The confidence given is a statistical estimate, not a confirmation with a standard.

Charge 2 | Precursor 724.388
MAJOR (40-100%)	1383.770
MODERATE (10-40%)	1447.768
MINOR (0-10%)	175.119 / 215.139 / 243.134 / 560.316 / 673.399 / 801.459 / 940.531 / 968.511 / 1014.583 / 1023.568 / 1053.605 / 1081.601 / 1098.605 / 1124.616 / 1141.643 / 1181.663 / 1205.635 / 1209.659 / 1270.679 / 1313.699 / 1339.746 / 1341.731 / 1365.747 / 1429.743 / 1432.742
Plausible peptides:
1) LETM(ox)RQLGSLQR (90%)
Modified residues: oxidation on M4
Elemental formula: C59H106N20O20S
Theoretical neutral mass: 1446.7613 Da
Share of listed intensity explained: 29%
Backbone bonds with an ion: 5 of 11
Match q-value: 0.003
Protein's organism: Homo sapiens
Ion assignments:
ion	m/z
y1	175.119
a2	215.139
b2	243.134
y5	560.316
y6	673.399
y7	801.459
y8-17	940.531
b9-64	968.511
b10-64	1081.601
y10-64	1141.643
y10	1205.635
b11-64	1209.659
y11-64	1270.679
parent	1447.768

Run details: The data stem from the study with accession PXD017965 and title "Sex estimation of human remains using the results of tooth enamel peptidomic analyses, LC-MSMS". The sample was taken from Homo sapiens. Conditions of this sample: material: tooth enamel (archaeological remains). A protease was not used on the sample before the peptides were measured. The instrument was Q Exactive.